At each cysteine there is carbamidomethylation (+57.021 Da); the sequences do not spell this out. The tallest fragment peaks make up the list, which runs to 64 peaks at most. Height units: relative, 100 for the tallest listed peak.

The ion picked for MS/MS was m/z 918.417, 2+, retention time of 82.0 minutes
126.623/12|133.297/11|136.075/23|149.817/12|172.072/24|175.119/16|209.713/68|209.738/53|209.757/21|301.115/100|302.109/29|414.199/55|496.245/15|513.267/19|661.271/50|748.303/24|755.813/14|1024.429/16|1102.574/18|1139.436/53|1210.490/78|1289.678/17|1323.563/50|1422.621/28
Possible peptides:
* NGEIVLADEFSPDNCR (confidence 0.99)
Modifications: only the fixed ones | Elemental formula: C76H118N22O29S | Calculated monoisotopic mass: 1834.8156 Da | Bonds covered: 10 of 15 | Protein match: Phosphoribosylaminoimidazole-succinocarboxamide synthase (purC, A0A3Q8C907) | Organism: Liquorilactobacillus hordei | Neutral mass: 1834.819 Da | Order not fixed by the main ion series: N1-G2, E9-F10, P12-C15
Matched peaks: b2+ at 172.072, y1+ at 175.119, b3+ at 301.115, b4+ at 414.199, b5-NH3+ at 496.245, b5+ at 513.267, y5+ at 661.271, y6+ at 748.303, y8+ at 1024.429, y9+ at 1139.436, y10+ at 1210.490, y11+ at 1323.563, y12+ at 1422.621

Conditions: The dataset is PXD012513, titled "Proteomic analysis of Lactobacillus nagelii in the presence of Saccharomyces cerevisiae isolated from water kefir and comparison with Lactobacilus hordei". Sample conditions: organism: Liquorilactobacillus hordei; strain: TMW 1.1822; material: whole culture cells; treatment: none (single culture); time: 10 hour; medium: water kefir medium. Proteolysis: trypsin. The spectra come from Q Exactive HF, and fragmentation was by HCD.